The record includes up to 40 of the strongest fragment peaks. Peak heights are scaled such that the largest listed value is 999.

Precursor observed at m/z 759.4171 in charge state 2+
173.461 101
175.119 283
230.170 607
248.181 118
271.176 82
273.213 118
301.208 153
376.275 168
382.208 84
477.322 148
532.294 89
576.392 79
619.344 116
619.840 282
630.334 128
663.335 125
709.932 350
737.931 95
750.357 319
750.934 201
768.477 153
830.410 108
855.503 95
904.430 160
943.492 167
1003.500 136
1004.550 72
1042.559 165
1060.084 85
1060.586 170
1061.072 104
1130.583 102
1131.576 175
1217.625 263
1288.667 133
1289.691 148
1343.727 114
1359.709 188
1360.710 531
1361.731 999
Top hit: [TMT6plex]-ASGSMSPGVQVLR
Posterior probability: 0.99
Chemical formula: C61[13C]4H113N18[15N]O20S
Precursor error: -2.5 ppm
Matched intensity: 40%
Cleavages seen: 9 of 12
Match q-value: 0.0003
Measured neutral mass: 1516.820 Da
Fragment assignments:
173.461 101 ?
175.119 283 y1
230.170 607 whole tag
248.181 118 ?
271.176 82 y2-17
273.213 118 a1
301.208 153 b1
376.275 168 ?
382.208 84 internal-PGVQ
477.322 148 ?
532.294 89 b4
576.392 79 ?
619.344 116 ?
619.840 282 ?
630.334 128 ?
663.335 125 b5
709.932 350 ?
737.931 95 ?
750.357 319 b6
750.934 201 ?
768.477 153 y7
830.410 108 ?
855.503 95 y8
904.430 160 b8
943.492 167 ?
1003.500 136 b9
1004.550 72 ?
1042.559 165 ?
1060.084 85 ?
1060.586 170 ?
1061.072 104 ?
1130.583 102 y11
1131.576 175 b10
1217.625 263 y12
1288.667 133 ?
1289.691 148 ?
1343.727 114 b12
1359.709 188 ?
1360.710 531 ?
1361.731 999 ?

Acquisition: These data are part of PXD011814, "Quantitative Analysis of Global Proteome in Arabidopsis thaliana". This one is from Arabidopsis thaliana. Experimental condition: material: seedling. Protease: trypsin. The peptide ions were fragmented by HCD; the mass spectrometer was Q Exactive.